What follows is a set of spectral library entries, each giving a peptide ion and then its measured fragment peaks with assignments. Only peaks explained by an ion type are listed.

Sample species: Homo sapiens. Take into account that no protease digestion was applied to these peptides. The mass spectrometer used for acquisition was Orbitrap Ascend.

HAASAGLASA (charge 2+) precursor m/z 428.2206
    110.071[182] [Imm-H]
    159.077[166] [y2-H2O]
    177.087[453] [y2]
    181.109[40] [a2]
    209.103[163] [b2]
    230.114[123] [y3-H2O]
    262.130[46] [b3-H2O]
    280.141[54] [b3]
    349.162[44] [b4-H2O]
    367.172[44] [b4]
    400.219[35] [y5-H2O]
    419.214[68] [p-H2O²⁺]
    420.197[45] [b5-H2O]
    438.208[60] [b5]
    467.233[43] [a6]
    477.221[53] [b6-H2O]
    495.231[588] [b6]
    580.321[233] [a7]
    590.306[104] [b7-H2O]
    608.315[999] [b7]
    651.354[87] [a8]
    661.342[80] [b8-H2O]
    679.352[408] [b8]
    748.374[51] [b9-H2O]
Posterior probability: 99%

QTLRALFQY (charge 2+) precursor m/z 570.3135
    120.081[999] [Imm-F]
    136.076[678] [Imm-Y]
    182.081[291] [y1]
    212.103[53] [b2-H2O]
    276.135[107] [internal FQ]
    292.129[229] [y2-H2O]
    293.114[236] [y2-NH3]
    310.140[64] [y2]
    440.183[67] [y3-NH3]
    482.272[111] [b4-NH3]
    553.304[173] [b5-NH3]
    655.427[87] [a6]
    665.411[75] [b6-H2O]
    666.395[603] [b6-NH3]
    683.422[343] [b6]
    802.492[153] [a7]
    812.482[277] [b7-H2O]
    813.465[456] [b7-NH3]
    830.489[638] [b7]
    910.515[167] [y7]
    930.556[71] [a8]
    940.536[652] [b8-H2O]
    941.522[222] [b8-NH3]
    958.550[422] [b8]
Posterior probability: 99%

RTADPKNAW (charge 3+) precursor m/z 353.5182
    112.087[30] [Imm-R-NH3]
    159.092[257] [Imm-W]
    205.097[60] [y1]
    241.130[31] [b2-NH3]
    258.156[30] [b2]
    301.198[82] [a3]
    308.167[61] [y5²⁺]
    314.184[24] [internal KNA]
    329.194[152] [b3]
    340.198[51] [internal PKN]
    411.236[47] [internal PKNA]
    426.210[33] [b4-H2O]
    427.193[96] [b4-NH3]
    427.728[23] [b8²⁺]
    444.220[999] [b4]
    518.270[31] [y4]
    541.276[43] [b5]
    615.327[41] [y5]
    669.371[35] [b6]
Posterior probability: 99%

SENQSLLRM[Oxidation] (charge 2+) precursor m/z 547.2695
    166.054[136] [y1]
    189.087[805] [a2]
    217.081[478] [b2]
    322.154[279] [y2]
    435.240[319] [y3]
    538.270[304] [p-H2O²⁺]
    571.355[276] [y5-CH4SO]
    635.354[999] [y5]
    763.415[444] [y6]
    860.434[199] [y7-NH3]
    877.460[632] [y7]
Posterior probability: 99%